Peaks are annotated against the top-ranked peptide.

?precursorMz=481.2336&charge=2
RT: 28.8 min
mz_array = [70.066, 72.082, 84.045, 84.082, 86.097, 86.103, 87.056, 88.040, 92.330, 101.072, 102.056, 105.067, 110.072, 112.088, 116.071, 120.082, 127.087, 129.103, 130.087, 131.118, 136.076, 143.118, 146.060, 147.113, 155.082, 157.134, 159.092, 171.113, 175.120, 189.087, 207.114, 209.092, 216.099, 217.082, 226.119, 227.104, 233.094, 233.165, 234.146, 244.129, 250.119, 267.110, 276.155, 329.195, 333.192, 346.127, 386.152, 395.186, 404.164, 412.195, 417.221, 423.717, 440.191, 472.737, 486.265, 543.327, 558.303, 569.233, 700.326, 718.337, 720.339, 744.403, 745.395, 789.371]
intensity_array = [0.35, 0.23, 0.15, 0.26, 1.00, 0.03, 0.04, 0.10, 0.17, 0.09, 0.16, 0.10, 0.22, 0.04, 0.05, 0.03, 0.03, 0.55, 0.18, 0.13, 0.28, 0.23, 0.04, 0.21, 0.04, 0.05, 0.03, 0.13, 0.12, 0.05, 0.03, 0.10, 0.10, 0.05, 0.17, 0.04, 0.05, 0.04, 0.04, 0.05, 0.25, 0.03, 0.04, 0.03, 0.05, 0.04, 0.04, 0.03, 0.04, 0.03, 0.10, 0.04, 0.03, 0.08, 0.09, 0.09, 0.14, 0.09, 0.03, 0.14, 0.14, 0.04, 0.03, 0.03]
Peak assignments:
147.113	y1
333.192	y2
558.303	y4
718.337	y5
423.717	y6^2
244.129	b2
404.164	b3
129.103	y1-H2O
130.087	y1-NH3
226.119	b2-H2O
227.104	b2-NH3
386.152	b3-H2O
88.040	a1
70.066	immonium P
84.045	immonium Q-NH3
84.082	immonium K-NH3
101.072	immonium Q
159.092	immonium W
Candidate peptides:
* DKC[Carbamidomethyl]PQWK [confident]
Elemental formula: C42H64N12O12S; Theoretical neutral mass: 960.4487 Da; Precursor mass error: +4.1 ppm; Matched intensity: 35%; Backbone bonds with an ion: 5 of 6; Protein: H(+)/Cl(-) exchange transporter 3 (Clcn3, P51791); Order taken from the database: P4-Q5

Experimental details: This one is from Mus musculus. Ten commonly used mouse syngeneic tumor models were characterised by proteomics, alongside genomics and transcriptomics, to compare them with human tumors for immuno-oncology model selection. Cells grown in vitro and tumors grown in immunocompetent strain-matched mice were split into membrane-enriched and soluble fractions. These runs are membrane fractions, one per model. Recorded for this sample: strain: EL4; tumor type: T cell lymphoma; extract: membrane-enriched fraction. The sample was digested using trypsin. Fragment spectra were generated by HCD and measured on Q Exactive.